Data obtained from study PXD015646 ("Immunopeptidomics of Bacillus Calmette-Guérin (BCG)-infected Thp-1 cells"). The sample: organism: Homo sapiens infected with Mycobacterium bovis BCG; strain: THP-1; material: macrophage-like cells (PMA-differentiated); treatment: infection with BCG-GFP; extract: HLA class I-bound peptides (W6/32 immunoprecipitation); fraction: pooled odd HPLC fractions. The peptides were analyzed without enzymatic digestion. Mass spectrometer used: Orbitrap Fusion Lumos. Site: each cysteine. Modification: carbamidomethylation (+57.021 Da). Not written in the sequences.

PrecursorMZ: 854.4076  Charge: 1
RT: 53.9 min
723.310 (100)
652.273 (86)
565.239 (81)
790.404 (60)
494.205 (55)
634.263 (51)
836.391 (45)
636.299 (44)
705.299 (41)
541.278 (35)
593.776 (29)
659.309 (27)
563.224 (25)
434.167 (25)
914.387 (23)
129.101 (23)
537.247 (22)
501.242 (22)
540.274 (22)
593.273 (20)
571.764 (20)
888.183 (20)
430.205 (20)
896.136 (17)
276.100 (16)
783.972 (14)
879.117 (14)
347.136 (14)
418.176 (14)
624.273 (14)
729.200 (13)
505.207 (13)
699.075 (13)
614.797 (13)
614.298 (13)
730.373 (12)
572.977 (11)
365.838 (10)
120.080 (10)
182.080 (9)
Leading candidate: FAAGM[Oxidation]ASAL [99%]
Modified residues: oxidation on M5
Theoretical neutral mass: 853.4004 Da
Precursor error: -0.1 ppm
Cleavages seen: 5 of 8
Precursor neutral mass: 853.400 Da
Order taken from the database: F1-A2, A3-M5
Fragment assignments: 723.310 = b8; 652.273 = b7; 565.239 = b6; 790.404 = p-CH4SO; 494.205 = b5; 634.263 = b7-H2O; 836.391 = p-H2O; 636.299 = y7; 705.299 = b8-H2O; 659.309 = b8-CH4SO; 537.247 = a6; 501.242 = b6-CH4SO; 430.205 = b5-CH4SO; 276.100 = int(AGM[Oxidation]); 347.136 = int(AAGM[Oxidation]); 120.080 = Imm-F